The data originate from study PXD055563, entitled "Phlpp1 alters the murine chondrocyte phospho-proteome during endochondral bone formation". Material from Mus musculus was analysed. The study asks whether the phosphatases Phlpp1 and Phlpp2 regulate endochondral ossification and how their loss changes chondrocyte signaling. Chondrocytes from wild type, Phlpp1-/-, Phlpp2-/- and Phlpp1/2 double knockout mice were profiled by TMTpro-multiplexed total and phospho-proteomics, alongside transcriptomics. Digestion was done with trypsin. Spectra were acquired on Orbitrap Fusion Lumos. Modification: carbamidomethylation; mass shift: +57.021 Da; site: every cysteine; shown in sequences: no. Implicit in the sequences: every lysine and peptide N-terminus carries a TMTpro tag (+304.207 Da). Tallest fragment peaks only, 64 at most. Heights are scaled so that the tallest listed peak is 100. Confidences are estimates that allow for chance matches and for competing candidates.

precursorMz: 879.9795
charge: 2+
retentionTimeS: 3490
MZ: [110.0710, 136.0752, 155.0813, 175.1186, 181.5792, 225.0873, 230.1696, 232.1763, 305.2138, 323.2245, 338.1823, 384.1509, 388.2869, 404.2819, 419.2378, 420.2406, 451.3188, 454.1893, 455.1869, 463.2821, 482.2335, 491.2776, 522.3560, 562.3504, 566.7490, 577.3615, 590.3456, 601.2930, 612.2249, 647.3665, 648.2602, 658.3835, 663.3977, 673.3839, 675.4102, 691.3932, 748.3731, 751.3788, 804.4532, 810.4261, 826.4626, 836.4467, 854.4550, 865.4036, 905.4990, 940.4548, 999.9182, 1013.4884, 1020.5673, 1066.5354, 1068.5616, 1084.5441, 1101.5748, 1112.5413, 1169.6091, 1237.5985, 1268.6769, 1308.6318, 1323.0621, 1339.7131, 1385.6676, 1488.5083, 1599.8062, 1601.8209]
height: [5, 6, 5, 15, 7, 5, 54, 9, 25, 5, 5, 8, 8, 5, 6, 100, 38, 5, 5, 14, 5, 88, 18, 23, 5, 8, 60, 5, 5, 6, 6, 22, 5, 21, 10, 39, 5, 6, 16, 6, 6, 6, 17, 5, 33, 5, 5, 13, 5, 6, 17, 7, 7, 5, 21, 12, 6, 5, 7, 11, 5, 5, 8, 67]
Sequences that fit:
* DAVTYTEH(ox)AK (0.90)
PTMs: oxidation on H8; Elemental formula: C65[13C]14H125N15[15N]4O25; Calculated mass: 1757.9445 Da; Cleavages seen: 9 of 9; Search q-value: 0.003; Neutral mass: 1757.944 Da; Order not fixed by the main ion series: none
Identified fragments: 451.3188 [y1] | 522.3560 [y2] | 675.4102 [y3] | 804.4532 [y4] | 905.4990 [y5] | 1068.5616 [y6] | 1169.6091 [y7] | 1268.6769 [y8] | 1339.7131 [y9] | 420.2406 [b1] | 491.2776 [b2] | 590.3456 [b3] | 691.3932 [b4] | 854.4550 [b5] | 1084.5441 [b7] | 1237.5985 [b8] | 1308.6318 [b9] | 658.3835 [y3-NH3] | 673.3839 [b4-H2O] | 836.4467 [b5-H2O] | 1066.5354 [b7-H2O] | 463.2821 [a2] | 562.3504 [a3] | 663.3977 [a4] | 826.4626 [a5] | 384.1509 [int. TEH(ox)] | 455.1869 [int. TEH(ox)A] | 110.0710 [imm(H)] | 136.0752 [imm(Y)] | 305.2138 [tag ion]